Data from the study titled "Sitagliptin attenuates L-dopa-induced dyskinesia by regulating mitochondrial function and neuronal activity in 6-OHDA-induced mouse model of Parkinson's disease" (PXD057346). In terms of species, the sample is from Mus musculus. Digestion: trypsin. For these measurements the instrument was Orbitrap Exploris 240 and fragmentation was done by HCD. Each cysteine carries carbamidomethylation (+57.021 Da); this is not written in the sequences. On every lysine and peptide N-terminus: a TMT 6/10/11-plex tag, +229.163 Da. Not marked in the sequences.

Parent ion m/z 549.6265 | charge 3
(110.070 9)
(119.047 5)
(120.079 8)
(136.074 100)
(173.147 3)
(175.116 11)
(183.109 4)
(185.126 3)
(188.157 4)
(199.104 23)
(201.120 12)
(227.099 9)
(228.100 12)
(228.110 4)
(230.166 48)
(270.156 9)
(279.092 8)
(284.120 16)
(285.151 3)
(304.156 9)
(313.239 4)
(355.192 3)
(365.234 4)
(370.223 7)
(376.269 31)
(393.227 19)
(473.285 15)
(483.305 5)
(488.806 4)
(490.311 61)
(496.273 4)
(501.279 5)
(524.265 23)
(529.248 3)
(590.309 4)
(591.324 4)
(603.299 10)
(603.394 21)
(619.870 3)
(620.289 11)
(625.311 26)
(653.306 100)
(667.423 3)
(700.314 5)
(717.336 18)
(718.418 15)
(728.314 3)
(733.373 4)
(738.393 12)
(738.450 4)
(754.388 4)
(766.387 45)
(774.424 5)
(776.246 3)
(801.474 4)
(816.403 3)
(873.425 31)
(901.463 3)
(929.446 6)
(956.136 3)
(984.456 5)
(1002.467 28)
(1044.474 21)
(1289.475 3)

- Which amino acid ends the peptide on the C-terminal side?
  Residue: lysine (K).

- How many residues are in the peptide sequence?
  9 residues long.

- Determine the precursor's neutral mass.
  Result 1645.858 Da; calc: (m/z − 1.00728) × 3.

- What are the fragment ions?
  653.31: b3; 136.07: imm. Y; 490.31: y2; 230.17: tag ion; 766.39: b4; 376.27: y1; 625.31: a3; 524.27: b2; 1044.47: b6; 603.39: y3; 393.23: b1; 473.29: y2-NH3; 718.42: y4; 738.39: a4; 279.09: internal YD; 929.45: b5; 496.27: a2; 365.23: a1

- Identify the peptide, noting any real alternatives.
  YMELYDLNK
Confidence: confident
Not ruled out: none in contention

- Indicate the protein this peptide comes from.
  BBSome complex member BBS2 (Bbs2, Q9CWF6), residues 644 to 652.